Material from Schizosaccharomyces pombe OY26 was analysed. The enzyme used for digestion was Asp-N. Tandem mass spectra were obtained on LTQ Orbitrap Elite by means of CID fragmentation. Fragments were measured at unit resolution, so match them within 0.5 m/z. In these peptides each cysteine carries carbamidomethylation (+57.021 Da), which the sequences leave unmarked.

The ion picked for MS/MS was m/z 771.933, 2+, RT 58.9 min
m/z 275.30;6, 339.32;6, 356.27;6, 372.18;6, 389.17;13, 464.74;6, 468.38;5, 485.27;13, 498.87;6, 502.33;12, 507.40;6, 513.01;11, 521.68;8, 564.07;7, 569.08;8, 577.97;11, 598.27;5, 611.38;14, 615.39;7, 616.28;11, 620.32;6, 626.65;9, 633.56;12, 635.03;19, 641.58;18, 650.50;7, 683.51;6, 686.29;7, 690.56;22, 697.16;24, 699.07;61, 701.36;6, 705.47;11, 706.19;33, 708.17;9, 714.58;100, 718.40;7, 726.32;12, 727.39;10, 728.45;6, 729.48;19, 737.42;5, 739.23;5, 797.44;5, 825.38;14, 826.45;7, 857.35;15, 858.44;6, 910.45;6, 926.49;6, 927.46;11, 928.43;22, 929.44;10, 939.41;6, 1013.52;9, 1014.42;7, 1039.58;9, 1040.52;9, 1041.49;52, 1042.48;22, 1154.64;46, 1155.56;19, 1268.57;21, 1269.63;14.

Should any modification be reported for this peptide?
No modifications to list.

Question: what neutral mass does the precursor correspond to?
With 1.00728 as the proton mass, (m/z − 1.00728) × 2 = 1541.851 Da.

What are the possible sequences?
#1 DSRKEIQAILNKQ (99%)

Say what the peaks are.
275.30 y_2, 372.18 y_3-NH3, 389.17 y_3, 485.27 y_4-NH3, 502.33 y_4, 577.97 b_10^2+, 598.27 b_5-H2O, 615.39 y_5, 616.28 b_5, 635.03 b_11^2+, 686.29 y_6, 699.07 b_12^2+, 701.36 a_6, 705.47 y_12-H2O^2+, 714.58 y_12^2+, 729.48 b_6, 797.44 y_7-NH3, 857.35 b_7, 858.44 b_7 13C, 927.46 y_8, 928.43 b_8, 929.44 b_8 13C, 1013.52 a_9, 1039.58 y_9-NH3, 1041.49 b_9, 1042.48 b_9 13C, 1154.64 b_10, 1155.56 b_10 13C, 1268.57 b_11, 1269.63 b_11 13C

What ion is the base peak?
The peak at m/z 714.58 is assigned to y_12^2+, which represents the last 12 residues (SRKEIQAILNKQ), charge 2+.

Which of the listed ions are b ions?
b5, b6, b7, b8, b9, b10, b11 and b12.

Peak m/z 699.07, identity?
The m/z 699.07 peak is b_12^2+, meaning the first 12 residues (DSRKEIQAILNK), charge 2+.